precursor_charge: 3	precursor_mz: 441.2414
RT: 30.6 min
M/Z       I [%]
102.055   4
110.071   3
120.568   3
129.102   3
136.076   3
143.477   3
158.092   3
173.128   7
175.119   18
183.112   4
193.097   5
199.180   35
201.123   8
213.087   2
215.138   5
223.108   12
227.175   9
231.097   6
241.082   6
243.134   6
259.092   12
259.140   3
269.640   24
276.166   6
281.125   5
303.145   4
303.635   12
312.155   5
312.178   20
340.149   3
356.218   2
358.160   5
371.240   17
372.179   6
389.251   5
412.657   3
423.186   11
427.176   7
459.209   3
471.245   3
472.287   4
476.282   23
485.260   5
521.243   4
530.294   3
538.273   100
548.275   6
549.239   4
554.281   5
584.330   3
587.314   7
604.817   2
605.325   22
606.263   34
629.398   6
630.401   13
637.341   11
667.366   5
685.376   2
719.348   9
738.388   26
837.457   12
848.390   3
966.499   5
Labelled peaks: {"y(1) +R": 175.119, "y(2) +H": 312.178, "y(4) +PE": 538.273, "y(4) 2+": 269.640, "y(5) +V": 637.341, "y(6) +T": 738.388, "y(7) +V": 837.457, "y(8) +E": 966.499, "y(9) 2+ +E": 548.275, "y(10) 2+ +I": 604.817, "b(2) +II": 227.175, "b(3) +E": 356.218, "b(4) +E": 485.260, "b(5) +V": 584.330, "b(6) +T": 685.376, "y(1)-NH3": 158.092, "y(4)-NH3": 521.243, "b(6)-H2O": 667.366, "a(2)": 199.180, "int VT-CO": 173.128, "int VT-H2O": 183.112, "int VT": 201.123, "int IE-CO": 215.138, "int EE-CO": 231.097, "int EE-H2O": 241.082, "int IE": 243.134, "int EE": 259.092, "int EEV-H2O": 340.149, "int EEV": 358.160, "int IEE": 372.179, "int EEVT": 459.209, "int IEEV": 471.245, "E immonium": 102.055, "H immonium": 110.071}
Plausible peptides:
1. IIEEVTVPEHR, probability 0.99
Formula: C58H96N16O19
Precursor mass error: -1.1 ppm
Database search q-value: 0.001
From protein: Condensin complex subunit capg-1 (capg-1, G5EFJ4)
Taxon: Caenorhabditis elegans
Neutral mass: 1320.702 Da
Termini: one end was not made by the enzyme
Order not shown by the fragments: P8-E9

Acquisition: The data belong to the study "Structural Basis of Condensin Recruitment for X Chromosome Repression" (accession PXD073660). Species: Caenorhabditis elegans. Recombinant proteins cross-linked with 0.5 mM BS3, cross-linked bands excised from SDS-PAGE, in-gel trypsin digest; Vanquish Neo with 50 cm µPAC Neo column, 60 min gradient; Orbitrap Ascend DDA, stepped HCD. Sample details: treatment: BS3 cross-linking; dose: 0.5 mM BS3; extract: in-gel trypsin digest of cross-linked bands. Proteolysis was carried out with trypsin. Acquisition was done on Orbitrap Ascend.